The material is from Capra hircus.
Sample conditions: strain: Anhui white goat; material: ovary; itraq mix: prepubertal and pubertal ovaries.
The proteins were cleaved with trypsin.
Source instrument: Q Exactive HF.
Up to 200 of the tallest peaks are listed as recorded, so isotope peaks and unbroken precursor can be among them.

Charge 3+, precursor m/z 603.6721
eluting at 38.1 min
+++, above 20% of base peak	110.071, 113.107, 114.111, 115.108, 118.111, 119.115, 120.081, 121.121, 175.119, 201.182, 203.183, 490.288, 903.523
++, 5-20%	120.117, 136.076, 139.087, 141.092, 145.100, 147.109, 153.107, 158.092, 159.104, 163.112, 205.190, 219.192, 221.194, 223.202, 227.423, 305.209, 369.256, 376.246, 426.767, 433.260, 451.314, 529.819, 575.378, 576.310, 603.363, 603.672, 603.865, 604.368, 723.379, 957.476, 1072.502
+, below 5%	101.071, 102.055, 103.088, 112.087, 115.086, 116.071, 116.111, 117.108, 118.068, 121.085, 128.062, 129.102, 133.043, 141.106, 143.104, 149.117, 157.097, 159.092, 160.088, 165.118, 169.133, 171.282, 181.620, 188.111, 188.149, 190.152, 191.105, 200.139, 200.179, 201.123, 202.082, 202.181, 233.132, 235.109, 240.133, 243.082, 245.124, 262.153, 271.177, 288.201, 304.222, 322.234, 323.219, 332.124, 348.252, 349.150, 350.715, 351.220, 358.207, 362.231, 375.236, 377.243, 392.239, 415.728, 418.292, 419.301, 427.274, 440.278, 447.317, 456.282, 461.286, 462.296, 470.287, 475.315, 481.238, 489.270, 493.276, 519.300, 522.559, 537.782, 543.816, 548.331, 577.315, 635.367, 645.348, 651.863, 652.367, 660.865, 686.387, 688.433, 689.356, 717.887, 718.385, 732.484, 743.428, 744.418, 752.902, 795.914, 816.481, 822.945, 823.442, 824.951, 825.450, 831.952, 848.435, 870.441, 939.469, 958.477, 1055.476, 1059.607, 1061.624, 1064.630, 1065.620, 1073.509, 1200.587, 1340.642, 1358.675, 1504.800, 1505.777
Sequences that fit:
  [+304.2054]-K[+304.2054]DSFFSNISR	0.99
Calculated mass: 1808.0042 Da
Precursor error: -5.4 ppm
Neutral mass: 1807.994 Da
Ion assignments: [(175.119, "y1"), (262.153, "y2"), (375.236, "y3"), (489.270, "y4"), (576.310, "y5"), (723.379, "y6"), (870.441, "y7"), (957.476, "y8"), (1072.502, "y9"), (369.256, "b1 2+"), (426.767, "b2 2+"), (470.287, "b3 2+"), (543.816, "b4 2+"), (660.865, "b6 2+"), (717.887, "b7 2+"), (158.092, "y1-NH3"), (245.124, "y2-NH3"), (358.207, "y3-NH3"), (939.469, "y8-H2O"), (1055.476, "y9-NH3"), (461.286, "b3-H2O 2+"), (651.863, "b6-H2O 2+"), (603.672, "precursor 3+"), (349.150, "internal FSN"), (112.087, "imm. R-NH3"), (305.209, "tag ion"), (113.107, "reporter"), (114.111, "reporter"), (115.108, "reporter"), (116.111, "reporter"), (117.108, "reporter"), (118.111, "reporter"), (119.115, "reporter"), (120.117, "reporter"), (121.121, "reporter"), (577.315, "y5 M+1"), (652.367, "b6-H2O 2+ M+1"), (718.385, "b7 2+ M+1"), (958.477, "y8 M+1"), (1073.509, "y9 M+1")]